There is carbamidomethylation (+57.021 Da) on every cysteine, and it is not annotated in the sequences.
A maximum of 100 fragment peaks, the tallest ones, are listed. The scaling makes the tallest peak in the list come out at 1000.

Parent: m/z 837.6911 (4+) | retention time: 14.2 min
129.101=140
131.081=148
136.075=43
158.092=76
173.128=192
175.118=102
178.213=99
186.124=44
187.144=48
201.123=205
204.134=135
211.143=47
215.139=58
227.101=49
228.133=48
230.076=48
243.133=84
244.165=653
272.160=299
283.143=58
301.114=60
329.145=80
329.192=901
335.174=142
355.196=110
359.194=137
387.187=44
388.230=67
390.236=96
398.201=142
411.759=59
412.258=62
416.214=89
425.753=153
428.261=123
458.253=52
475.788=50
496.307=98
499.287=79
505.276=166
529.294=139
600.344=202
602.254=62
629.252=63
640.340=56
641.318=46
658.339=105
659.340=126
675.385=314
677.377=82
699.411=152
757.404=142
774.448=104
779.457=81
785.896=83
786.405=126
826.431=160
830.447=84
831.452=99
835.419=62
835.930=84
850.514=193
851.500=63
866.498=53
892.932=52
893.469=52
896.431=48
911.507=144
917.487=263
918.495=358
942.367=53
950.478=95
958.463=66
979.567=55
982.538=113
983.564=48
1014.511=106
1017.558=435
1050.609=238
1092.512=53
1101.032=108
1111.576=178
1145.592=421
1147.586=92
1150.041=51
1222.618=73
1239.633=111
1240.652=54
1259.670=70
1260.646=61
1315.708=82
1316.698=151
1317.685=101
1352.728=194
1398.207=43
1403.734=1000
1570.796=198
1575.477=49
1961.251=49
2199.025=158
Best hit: ISPEKPITLAVGDGANDVSMIQEAHVGIGIMGK, 99%
Mods: none | Molecular formula: C145H243N39O47S2 | Monoisotopic mass: 3346.7265 Da | Cleavages seen: 18 of 32 | Order not fixed by the main ion series: I1-S2, P3-T8, G12-N16, S19-M20, G27-I28, G29-I30, G32-K33
Matched peaks: y(1)-H2O at 129.101 | a(2) at 173.128 | y(2)-H2O at 186.124 | b(2) at 201.123 | y(2) at 204.134 | internal AVG at 228.133 | internal GDG at 230.076 | internal AND at 301.114 | internal NDV at 329.145 | y(3) at 335.174 | internal PEK at 355.196 | internal PITLA at 496.307 | y(5) at 505.276 | y(7) at 675.385 | y(8) at 774.448 | y(15)(2+) at 785.896 | y(15)(2+)+i at 786.405 | y(16)-H2O(2+) at 826.431 | y(16)(2+) at 835.419 | b(8) at 866.498 | y(17)(2+) at 892.932 | y(9) at 911.507 | b(9) at 979.567 | y(10) at 982.538 | b(10) at 1050.609 | y(11) at 1111.576 | y(12)-NH3 at 1222.618 | y(12) at 1239.633 | y(13) at 1352.728 | y(15) at 1570.796 | y(22) at 2199.025

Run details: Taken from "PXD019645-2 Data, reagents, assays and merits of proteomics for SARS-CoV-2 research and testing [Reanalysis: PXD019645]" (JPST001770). The enzyme used for digestion was trypsin. Data acquired on Orbitrap Fusion Lumos.